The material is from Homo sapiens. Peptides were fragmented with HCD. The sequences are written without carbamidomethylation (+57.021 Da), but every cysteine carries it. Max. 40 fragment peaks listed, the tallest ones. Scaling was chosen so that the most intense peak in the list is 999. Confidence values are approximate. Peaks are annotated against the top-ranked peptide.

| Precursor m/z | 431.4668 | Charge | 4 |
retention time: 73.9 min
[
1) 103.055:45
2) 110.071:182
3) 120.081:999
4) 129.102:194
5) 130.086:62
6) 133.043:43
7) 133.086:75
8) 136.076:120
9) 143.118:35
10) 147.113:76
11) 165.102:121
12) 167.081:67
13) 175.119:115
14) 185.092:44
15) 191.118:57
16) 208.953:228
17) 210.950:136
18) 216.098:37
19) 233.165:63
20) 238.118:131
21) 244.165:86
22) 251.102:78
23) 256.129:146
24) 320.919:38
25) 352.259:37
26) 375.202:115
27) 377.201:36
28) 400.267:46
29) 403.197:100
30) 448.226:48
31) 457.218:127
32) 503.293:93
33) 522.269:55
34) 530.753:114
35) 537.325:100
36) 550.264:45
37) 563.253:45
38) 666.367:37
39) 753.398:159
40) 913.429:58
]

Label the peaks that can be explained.
110.071 → imm. H
120.081 → imm. F
129.102 → y1-H2O
130.086 → y1-NH3
133.043 → imm. C(cam)
147.113 → y1
167.081 → b2-H2O
185.092 → b2
238.118 → b3-H2O
244.165 → y2
256.129 → b3
375.202 → a4
377.201 → y6 2+
400.267 → y3
403.197 → b4
457.218 → y7 2+
522.269 → a5
530.753 → y8 2+
537.325 → y4
550.264 → b5
666.367 → y5
753.398 → y6
913.429 → y7

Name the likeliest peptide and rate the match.
PSAFFLFCSEHRPK - 0.99